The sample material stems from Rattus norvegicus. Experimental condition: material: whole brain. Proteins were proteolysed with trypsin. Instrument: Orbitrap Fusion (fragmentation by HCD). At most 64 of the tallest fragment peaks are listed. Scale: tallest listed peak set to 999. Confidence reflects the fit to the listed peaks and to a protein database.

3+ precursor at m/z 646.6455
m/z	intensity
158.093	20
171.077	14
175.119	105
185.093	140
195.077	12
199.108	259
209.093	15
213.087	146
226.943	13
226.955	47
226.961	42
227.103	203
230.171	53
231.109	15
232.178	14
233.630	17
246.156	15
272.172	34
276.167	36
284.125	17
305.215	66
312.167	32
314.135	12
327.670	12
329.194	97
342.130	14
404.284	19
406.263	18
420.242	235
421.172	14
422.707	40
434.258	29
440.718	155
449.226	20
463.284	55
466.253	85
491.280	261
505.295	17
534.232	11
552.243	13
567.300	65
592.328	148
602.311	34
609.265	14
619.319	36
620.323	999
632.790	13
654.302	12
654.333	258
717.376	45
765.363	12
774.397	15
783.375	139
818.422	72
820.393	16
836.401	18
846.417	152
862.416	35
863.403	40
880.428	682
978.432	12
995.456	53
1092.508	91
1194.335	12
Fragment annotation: 175.119 y(1); 272.172 y(2); 329.194 y(3); 466.253 y(4); 233.630 y(4)²⁺; 567.300 y(5); 654.333 y(6); 327.670 y(6)²⁺; 783.375 y(7); 880.428 y(8); 440.718 y(8)²⁺; 995.456 y(9); 1092.508 y(10); 420.242 b(1); 491.280 b(2); 620.323 b(3); 717.376 b(4); 846.417 b(5); 158.093 y(1)-NH3; 312.167 y(3)-NH3; 449.226 y(4)-NH3; 765.363 y(7)-H2O; 862.416 y(8)-H2O; 863.403 y(8)-NH3; 978.432 y(9)-NH3; 602.311 b(3)-H2O; 463.284 a(2); 592.328 a(3); 818.422 a(5); 185.093 internal PD-CO; 199.108 internal EP-CO; 209.093 internal EP-H2O; 213.087 internal PD; 227.103 internal EP; 314.135 internal PES; 342.130 internal EPD; 552.243 internal PESTH; 609.265 internal PESTHG; 305.215 whole tag
Shortlist:
1) [+304.2071]-DAEPEPDPESTHGPR - 99%
Elemental formula: C75[13C]7H125N21[15N]2O31
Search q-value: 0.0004
Protein match: CKLF-like MARVEL transmembrane domain containing 3 (Cmtm3, A0A8I5ZUD6)
Taxon: Rattus norvegicus
Residues whose order the peaks leave open: none